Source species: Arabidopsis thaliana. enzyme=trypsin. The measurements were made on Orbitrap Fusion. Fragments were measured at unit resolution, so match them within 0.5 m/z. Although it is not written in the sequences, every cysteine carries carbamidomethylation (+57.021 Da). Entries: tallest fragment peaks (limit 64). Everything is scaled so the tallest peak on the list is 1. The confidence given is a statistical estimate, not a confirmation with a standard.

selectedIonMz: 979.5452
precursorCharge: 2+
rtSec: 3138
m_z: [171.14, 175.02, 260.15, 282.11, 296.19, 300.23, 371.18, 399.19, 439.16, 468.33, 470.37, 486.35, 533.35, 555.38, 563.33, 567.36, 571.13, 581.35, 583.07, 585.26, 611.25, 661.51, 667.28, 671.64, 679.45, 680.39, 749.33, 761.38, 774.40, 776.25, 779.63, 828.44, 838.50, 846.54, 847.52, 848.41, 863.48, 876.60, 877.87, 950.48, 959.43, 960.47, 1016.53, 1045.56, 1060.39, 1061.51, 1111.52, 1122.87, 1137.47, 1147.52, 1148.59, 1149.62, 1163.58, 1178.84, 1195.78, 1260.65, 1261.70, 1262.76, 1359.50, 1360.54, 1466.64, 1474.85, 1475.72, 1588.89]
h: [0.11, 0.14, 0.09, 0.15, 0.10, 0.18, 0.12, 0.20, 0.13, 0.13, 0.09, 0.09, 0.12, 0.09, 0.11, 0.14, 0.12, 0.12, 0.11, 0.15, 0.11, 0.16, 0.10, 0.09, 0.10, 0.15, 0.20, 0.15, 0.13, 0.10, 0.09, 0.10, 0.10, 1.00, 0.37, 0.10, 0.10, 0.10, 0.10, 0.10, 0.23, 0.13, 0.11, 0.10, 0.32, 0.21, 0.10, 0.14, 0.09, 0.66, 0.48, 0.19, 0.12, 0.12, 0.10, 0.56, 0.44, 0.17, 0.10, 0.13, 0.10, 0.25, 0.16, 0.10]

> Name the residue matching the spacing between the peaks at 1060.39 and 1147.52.
The gap equals 87.13 and corresponds to serine (S), which has a residue mass of 87.03.

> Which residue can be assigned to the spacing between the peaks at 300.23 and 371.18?
Difference 70.95, in line with alanine (A) (residue mass 71.04).

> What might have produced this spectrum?
LSVALDVLSTLPSETSLGR - 99%

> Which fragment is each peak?
175.02  y1
282.11  b3-H2O
300.23  b3
371.18  b4
533.35  y5
581.35  b6-H2O
680.39  b7-H2O or y13 2+
749.33  y7
828.44  y8-H2O
846.54  y8
847.52  y8 isotope
959.43  y9
960.47  y9 isotope
1060.39  y10
1061.51  y10 isotope
1147.52  y11
1148.59  y11 isotope
1260.65  y12
1261.70  y12 isotope
1359.50  y13
1474.85  y14
1475.72  y14 isotope

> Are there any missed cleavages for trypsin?
Zero missed sites.